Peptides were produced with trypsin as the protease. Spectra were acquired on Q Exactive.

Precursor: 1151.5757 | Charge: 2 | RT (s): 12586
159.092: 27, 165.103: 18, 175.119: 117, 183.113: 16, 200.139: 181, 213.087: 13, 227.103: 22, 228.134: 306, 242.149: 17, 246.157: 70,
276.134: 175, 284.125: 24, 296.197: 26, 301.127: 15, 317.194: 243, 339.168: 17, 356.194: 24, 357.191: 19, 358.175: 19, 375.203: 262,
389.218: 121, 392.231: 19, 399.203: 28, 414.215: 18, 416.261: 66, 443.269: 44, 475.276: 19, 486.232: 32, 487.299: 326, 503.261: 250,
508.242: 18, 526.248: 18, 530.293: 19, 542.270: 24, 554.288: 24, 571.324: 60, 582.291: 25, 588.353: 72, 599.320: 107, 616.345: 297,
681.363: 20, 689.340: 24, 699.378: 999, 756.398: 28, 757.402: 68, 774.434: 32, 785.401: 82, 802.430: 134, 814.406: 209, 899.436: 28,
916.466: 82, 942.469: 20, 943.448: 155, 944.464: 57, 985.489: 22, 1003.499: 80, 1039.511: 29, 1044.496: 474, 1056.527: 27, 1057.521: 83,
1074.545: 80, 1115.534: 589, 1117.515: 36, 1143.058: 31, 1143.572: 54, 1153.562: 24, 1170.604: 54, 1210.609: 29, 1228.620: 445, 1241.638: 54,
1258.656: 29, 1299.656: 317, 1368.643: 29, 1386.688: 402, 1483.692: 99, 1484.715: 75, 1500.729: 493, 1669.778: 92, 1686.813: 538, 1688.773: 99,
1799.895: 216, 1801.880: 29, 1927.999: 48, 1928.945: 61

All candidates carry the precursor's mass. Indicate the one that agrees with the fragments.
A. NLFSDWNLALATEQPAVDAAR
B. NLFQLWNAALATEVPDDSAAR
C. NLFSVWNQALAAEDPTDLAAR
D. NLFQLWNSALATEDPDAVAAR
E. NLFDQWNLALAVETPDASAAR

D

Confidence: 0.99
Assigned peaks: y1 at 175.119 | y2 at 246.157 | y3 at 317.194 | y4 at 416.261 | y5 at 487.299 | y7 at 699.378 | y8 at 814.406 | y9 at 943.448 | y10 at 1044.496 | y11 at 1115.534 | y12 at 1228.620 | y13 at 1299.656 | y14 at 1386.688 | y15 at 1500.729 | y16 at 1686.813 | y17 at 1799.895 | b2 at 228.134 | b3 at 375.203 | b4 at 503.261 | b5 at 616.345 | b6 at 802.430 | b7 at 916.466 | b8 at 1003.499 | b9 at 1074.545 | b11 at 1258.656 | y7-H2O at 681.363 | y12-H2O at 1210.609 | y15-NH3 at 1483.692 | y16-NH3 at 1669.778 | b3-H2O at 357.191 | b3-NH3 at 358.175 | b4-NH3 at 486.232 | b5-NH3 at 599.320 | b6-NH3 at 785.401 | b7-NH3 at 899.436 | b8-H2O at 985.489 | b9-H2O at 1056.527 | b10-NH3 at 1170.604 | b11-NH3 at 1241.638 | a2 at 200.139 | a5 at 588.353 | a6 at 774.434 | precursor-NH3²⁺ at 1143.058 | internal DP at 213.087 | internal QL at 242.149 | internal FQ at 276.134 | internal PDA at 284.125 | internal WN at 301.127 | internal LFQ at 389.218 | internal LWN at 414.215 | internal QLWN at 542.270 | Imm-W at 159.092